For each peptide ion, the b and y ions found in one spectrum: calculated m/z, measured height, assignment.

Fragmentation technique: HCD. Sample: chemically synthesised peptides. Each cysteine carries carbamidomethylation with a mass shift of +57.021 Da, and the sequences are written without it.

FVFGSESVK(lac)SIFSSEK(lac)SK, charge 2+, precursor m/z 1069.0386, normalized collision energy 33
147.113  68 [y1]
234.145  36 [y2]
247.144  51 [b2]
434.261  40 [y3]
563.304  30 [y4]
737.368  35 [y6]
884.436  73 [y7]
997.520  41 [y8]
1084.552  100 [y9]
1284.668  56 [y10]

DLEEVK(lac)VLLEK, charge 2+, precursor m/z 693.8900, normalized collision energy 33
147.113  27 [y1]
229.118  100 [b2]
276.155  35 [y2]
301.200  2 [y5^2+]
358.161  42 [b3]
389.239  59 [y3]
401.258  5 [y6^2+]
450.792  8 [y7^2+]
487.203  29 [b4]
502.324  71 [y4]
586.272  10 [b5]
601.392  59 [y5]
786.388  9 [b6]
801.508  96 [y6]
885.456  6 [b7]
900.576  69 [y7]
998.540  2 [b8]
1029.619  75 [y8]
1158.662  59 [y9]

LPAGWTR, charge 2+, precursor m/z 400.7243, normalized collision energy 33
175.119  59 [y1]
211.144  6 [b2]
276.167  6 [y2]
344.182  36 [y6^2+]
462.246  5 [y3]
519.267  62 [y4]
590.305  100 [y5]
687.357  36 [y6]

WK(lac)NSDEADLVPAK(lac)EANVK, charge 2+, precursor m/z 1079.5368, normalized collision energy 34
147.113  14 [y1]
246.181  5 [y2]
360.224  9 [y3]
387.203  29 [b2]
431.261  16 [y4]
501.246  17 [b3]
560.304  16 [y5]
760.420  13 [y6]
928.510  100 [y8]
1027.578  10 [y9]
1255.689  9 [y11]

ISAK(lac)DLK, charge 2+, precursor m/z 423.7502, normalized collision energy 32
147.113  13 [y1]
201.123  18 [b2]
260.197  23 [y2]
272.160  3 [b3]
323.692  2 [y5^2+]
367.208  1 [y6^2+]
375.224  7 [y3]
472.277  3 [b4]
575.340  9 [y4]
587.304  7 [b5]
646.377  41 [y5]
700.388  1 [b6]
733.409  100 [y6]

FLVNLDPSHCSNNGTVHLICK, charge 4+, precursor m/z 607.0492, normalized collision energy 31
147.113  42 [y1]
224.128  1 [y5^3+]
261.160  100 [b2]
307.143  40 [y2]
335.689  21 [y5^2+]
360.228  5 [b3]
385.223  28 [y6^2+]
420.228  15 [y3]
464.258  6 [y8^2+]
468.224  1 [y12^3+]
512.267  13 [b9^2+]
521.279  9 [y9^2+]
533.312  21 [y4]
575.272  50 [y15^3+]
669.323  5 [b18^3+]
670.370  24 [y5]
702.382  1 [b6]
722.346  51 [y19^3+]
760.040  9 [y20^3+]
760.361  1 [b20^3+]
769.439  15 [y6]
770.361  48 [y13^2+]
778.352  9 [b14^2+]
813.877  10 [y14^2+]
862.404  100 [y15^2+]
870.487  4 [y7]
919.917  33 [y16^2+]
927.508  5 [y8]
976.459  12 [y17^2+]
1083.015  4 [y19^2+]
1139.557  1 [y20^2+]
1155.594  8 [y10]
1242.626  4 [y11]
1402.657  10 [y12]

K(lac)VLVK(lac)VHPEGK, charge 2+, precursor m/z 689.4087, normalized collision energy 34
147.113  18 [y1]
204.134  18 [y2]
300.192  68 [b2]
333.177  8 [y3]
413.276  58 [b3]
430.230  62 [y4]
433.740  2 [y7^2+]
483.274  2 [y8^2+]
512.344  16 [b4]
539.816  7 [y9^2+]
567.289  24 [y5]
589.351  2 [y10^2+]
666.357  16 [y6]
712.460  8 [b5]
811.529  3 [b6]
866.473  43 [y7]
948.588  3 [b7]
965.541  45 [y8]
1078.625  100 [y9]
1174.683  3 [b9]
1177.694  13 [y10]

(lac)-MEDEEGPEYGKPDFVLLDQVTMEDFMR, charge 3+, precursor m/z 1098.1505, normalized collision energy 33
175.119  15 [y1]
306.159  6 [y2]
453.228  33 [y3]
568.255  23 [y4]
697.297  17 [y5]
828.338  27 [y6]
929.386  100 [y7]
1028.454  38 [y8]
1042.513  2 [y17^2+]
1152.556  3 [y19^2+]
1156.513  27 [y9]
1265.603  2 [y21^2+]
1271.539  50 [y10]
1294.114  3 [y22^2+]
1384.624  26 [y11]
1423.157  3 [y24^2+]
1480.670  3 [y25^2+]
1497.708  16 [y12]
1596.776  4 [y13]
1955.924  6 [y16]

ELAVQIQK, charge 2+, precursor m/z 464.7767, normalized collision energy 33
147.113  37 [y1]
243.134  27 [b2]
275.171  53 [y2]
308.195  4 [y5^2+]
314.171  8 [b3]
343.713  2 [y6^2+]
388.255  62 [y3]
516.314  81 [y4]
615.382  54 [y5]
686.420  100 [y6]
799.504  5 [y7]

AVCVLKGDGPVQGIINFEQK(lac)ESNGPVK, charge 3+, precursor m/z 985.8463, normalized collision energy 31
147.113  78 [y1]
171.113  72 [b2]
343.234  32 [y3]
514.298  34 [y5]
601.330  50 [y6]
612.824  29 [b12^2+]
641.335  27 [b13^2+]
730.373  94 [y7]
843.439  9 [b8]
866.449  24 [y15^2+]
930.479  64 [y16^2+]
930.489  64 [y8]
949.496  27 [b18^2+]
997.514  10 [b10]
1058.548  9 [y9]
1096.582  3 [b11]
1143.074  11 [y21^2+]
1187.590  100 [y10]
1207.122  7 [y22^2+]
1224.641  12 [b12]
1281.662  9 [b13]
1334.659  34 [y11]
1405.213  4 [b26^2+]
1448.702  51 [y12]
1561.786  12 [y13]
1731.891  4 [y15]

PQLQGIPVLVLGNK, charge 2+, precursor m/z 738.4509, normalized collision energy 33
147.113  6 [y1]
226.119  100 [b2]
261.156  10 [y2]
318.177  20 [y3]
339.203  30 [b3]
420.271  1 [y8^2+]
431.261  31 [y4]
467.261  13 [b4]
524.283  11 [b5]
530.330  16 [y5]
637.367  14 [b6]
643.414  15 [y6]
734.420  1 [b7]
742.482  1 [y7]
833.488  6 [b8]
839.535  90 [y8]
946.572  5 [b9]
952.619  6 [y9]
1009.640  32 [y10]
1045.641  3 [b10]
1137.699  16 [y11]
1215.746  1 [b12]
1250.783  27 [y12]

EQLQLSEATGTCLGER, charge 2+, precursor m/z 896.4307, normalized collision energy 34
175.119  35 [y1]
258.108  42 [b2]
361.183  10 [y3]
371.193  13 [b3]
474.267  6 [y4]
499.251  8 [b4]
634.298  5 [y5]
735.345  7 [y6]
792.367  24 [y7]
893.415  36 [y8]
964.452  46 [y9]
1093.494  32 [y10]
1180.526  100 [y11]
1293.610  58 [y12]
1421.669  24 [y13]
1534.753  10 [y14]